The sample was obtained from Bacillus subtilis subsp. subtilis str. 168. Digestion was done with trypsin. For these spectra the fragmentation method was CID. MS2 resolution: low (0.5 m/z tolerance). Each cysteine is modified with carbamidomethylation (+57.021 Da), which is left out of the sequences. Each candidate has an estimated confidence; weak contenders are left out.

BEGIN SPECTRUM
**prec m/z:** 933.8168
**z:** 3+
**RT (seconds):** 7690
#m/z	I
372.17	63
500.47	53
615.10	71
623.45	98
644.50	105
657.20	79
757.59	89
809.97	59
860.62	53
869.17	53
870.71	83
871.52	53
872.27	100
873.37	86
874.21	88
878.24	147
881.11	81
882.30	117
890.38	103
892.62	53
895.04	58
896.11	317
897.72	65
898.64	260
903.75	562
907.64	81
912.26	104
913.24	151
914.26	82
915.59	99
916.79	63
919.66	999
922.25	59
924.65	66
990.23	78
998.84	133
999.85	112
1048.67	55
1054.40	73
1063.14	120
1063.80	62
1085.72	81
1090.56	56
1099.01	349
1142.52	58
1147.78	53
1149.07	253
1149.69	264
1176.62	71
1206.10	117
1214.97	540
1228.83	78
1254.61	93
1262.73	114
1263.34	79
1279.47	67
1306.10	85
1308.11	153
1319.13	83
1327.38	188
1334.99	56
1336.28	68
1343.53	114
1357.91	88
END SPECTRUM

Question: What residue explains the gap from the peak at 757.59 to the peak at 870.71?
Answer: Subtraction gives 113.12, which matches the residue mass of leucine or isoleucine (L/I) (113.08).

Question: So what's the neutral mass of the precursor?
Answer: M = (m/z − 1.00728) × 3 = 2798.429 Da.

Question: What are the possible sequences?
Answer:
1. [Carbamyl]-AAGEMTAEQLRQIENDEIIRIVEK, very likely

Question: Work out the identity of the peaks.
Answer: b4 = 372.17; y8++ = 500.47; y10++ = 615.10; y15+++ = 623.45; y5 = 644.50; b7-H2O = 657.20; y6 = 757.59; y14-H2O++ = 869.17; y7 = 870.71; y7 M+1 = 871.52; y22+++ = 872.27; y14++ = 878.24; y23+++ = 896.11; y16++ = 998.84; y17++ = 1063.14; y18++ = 1099.01; y19++ = 1149.07; y20++ = 1214.97; y10 = 1228.83; b22++ = 1262.73; y21++ = 1279.47; y22++ = 1308.11; b23++ = 1327.38; y23++ = 1343.53; y11 = 1357.91

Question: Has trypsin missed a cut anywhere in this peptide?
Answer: The enzyme failed to cut after R11 and R20, giving a count of 2.

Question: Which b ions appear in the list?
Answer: b4, b22 and b23.

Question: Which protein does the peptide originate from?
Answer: Uncharacterized protein YxjG (yxjG, P42318), residues 42 to 65.

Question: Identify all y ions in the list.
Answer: y5, y6, y7, y8, y10, y11, y14, y15, y16, y17, y18, y19, y20, y21, y22 and y23.